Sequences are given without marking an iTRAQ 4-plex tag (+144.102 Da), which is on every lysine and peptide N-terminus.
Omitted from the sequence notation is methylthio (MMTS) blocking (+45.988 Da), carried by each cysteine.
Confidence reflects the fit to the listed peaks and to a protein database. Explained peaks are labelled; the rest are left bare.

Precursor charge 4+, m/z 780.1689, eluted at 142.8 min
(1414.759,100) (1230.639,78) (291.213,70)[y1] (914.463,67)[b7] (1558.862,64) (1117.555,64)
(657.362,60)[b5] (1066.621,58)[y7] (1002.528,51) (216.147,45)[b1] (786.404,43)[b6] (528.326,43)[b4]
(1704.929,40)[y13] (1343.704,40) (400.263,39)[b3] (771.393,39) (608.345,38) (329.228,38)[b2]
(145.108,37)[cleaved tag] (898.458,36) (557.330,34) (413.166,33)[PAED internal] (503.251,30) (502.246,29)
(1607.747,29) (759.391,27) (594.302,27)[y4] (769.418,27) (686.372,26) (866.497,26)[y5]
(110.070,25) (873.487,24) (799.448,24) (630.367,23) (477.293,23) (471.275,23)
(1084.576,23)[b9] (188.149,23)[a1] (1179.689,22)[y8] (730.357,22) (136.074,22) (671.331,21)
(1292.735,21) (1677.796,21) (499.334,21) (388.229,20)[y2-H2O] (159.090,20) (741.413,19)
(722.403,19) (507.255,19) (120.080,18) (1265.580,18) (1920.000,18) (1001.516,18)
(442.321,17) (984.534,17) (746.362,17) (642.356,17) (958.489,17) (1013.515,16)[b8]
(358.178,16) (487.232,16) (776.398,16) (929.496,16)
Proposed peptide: AIAQEEQVALSEPAEDLLSLKGMDK
Match confidence: secure, 99%
Next best: nothing close
Chemical formula: C127[13C]9H229N32[15N]3O45S; Theoretical neutral mass: 3116.6641 Da; Precursor mass error: -5.6 ppm; Matched intensity: 36%; Backbone bonds with an ion: 15 of 24; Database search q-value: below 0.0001; Protein: Transcription termination/antitermination protein NusA (nusA, A0A2W1K6K7); Precursor neutral mass: 3116.646 Da

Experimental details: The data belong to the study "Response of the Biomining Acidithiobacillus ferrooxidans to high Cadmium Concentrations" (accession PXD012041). Biological source: Acidithiobacillus ferrooxidans ATCC 53993. The sample: strain: ATCC 53993; material: cells; itraq mix: control (114), adapted to 100 mM CdSO4 (115), 60 min shock in 75 mM CdSO4 (116). Enzyme used for proteolysis: trypsin. Data were collected on TripleTOF 5600.